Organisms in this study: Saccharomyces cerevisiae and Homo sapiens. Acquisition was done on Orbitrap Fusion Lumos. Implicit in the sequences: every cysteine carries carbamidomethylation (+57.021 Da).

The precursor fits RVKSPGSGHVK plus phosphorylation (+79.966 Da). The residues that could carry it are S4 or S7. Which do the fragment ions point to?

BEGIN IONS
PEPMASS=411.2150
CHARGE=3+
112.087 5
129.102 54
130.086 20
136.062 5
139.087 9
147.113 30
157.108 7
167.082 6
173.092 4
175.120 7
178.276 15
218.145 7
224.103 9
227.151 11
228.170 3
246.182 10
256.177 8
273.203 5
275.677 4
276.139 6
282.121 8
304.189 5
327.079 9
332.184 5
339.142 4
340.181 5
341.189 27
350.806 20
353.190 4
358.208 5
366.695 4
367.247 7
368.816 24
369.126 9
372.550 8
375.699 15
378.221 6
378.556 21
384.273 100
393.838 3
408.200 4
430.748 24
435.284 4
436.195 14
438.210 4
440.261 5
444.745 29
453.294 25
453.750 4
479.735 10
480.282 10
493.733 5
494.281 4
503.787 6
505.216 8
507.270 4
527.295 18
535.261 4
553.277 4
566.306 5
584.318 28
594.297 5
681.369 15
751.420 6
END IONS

Ion evidence (y7++ at 341.189, y5+ at 527.295 and y6+ at 584.318) fits S4, not S7. The modification is on S4: RVKS(ph)PGSGHVK.

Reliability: secure, 99%
Matched peaks:
m/z 147.113: y1+ +K
m/z 246.182: y2+ +V
m/z 440.261: y4+ +GH
m/z 527.295: y5+ +S
m/z 584.318: y6+ +G
m/z 681.369: y7+ +P
m/z 341.189: y7++
m/z 256.177: b2+ +RV
m/z 384.273: b3+ +K
m/z 276.139: b4++ +S(ph)
m/z 493.733: b9++
m/z 129.102: y1-H2O+
m/z 130.086: y1-NH3+
m/z 228.170: y2-H2O+
m/z 566.306: y6-H2O+
m/z 332.184: y7-H2O++
m/z 375.699: y8-H3PO4++
m/z 479.735: y9-H2O++
m/z 367.247: b3-NH3+
m/z 453.294: b4-H3PO4+
m/z 227.151: b4-H3PO4++
m/z 275.677: b5-H3PO4++
m/z 304.189: b6-H3PO4++
m/z 751.420: b8-H3PO4+
m/z 444.745: b9-H3PO4++
m/z 494.281: b10-H3PO4++
m/z 378.556: precursor-H3PO4+++
m/z 282.121: internal-SGH
m/z 339.142: internal-GSGH
m/z 436.195: internal-PGSGH
m/z 535.261: internal-PGSGHV
m/z 112.087: imm. R-NH3